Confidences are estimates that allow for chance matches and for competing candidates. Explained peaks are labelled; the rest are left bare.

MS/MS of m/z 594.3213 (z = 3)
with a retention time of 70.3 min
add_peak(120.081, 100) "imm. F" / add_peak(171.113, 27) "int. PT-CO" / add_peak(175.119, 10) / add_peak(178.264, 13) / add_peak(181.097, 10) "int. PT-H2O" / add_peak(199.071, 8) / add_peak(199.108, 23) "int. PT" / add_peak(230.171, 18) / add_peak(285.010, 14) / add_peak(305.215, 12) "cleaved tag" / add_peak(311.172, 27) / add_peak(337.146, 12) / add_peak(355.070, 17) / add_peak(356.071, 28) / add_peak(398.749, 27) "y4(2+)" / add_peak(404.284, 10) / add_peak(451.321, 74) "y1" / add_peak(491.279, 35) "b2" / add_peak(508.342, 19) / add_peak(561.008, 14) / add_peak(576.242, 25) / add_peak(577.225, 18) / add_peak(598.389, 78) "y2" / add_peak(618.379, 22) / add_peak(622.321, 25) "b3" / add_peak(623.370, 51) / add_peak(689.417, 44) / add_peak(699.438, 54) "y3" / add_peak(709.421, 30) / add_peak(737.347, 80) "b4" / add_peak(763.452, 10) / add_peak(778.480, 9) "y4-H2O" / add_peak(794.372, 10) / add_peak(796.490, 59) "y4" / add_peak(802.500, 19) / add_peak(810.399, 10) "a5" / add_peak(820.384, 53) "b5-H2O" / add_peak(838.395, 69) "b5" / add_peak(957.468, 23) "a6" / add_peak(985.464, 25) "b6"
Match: (tmtpro)-GEMDTFPTFK(tmtpro) - 99%
Formula: C69[13C]14H127N13[15N]4O23S
Explained intensity: 65%
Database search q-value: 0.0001
Order not shown by the fragments: G1-E2

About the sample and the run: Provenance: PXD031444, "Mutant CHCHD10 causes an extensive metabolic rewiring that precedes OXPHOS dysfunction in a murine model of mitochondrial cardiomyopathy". The sample derives from Mus musculus. Recorded for this sample: material: heart. Protease for the digest: trypsin. MS instrument: Orbitrap Fusion Lumos | fragmentation: HCD.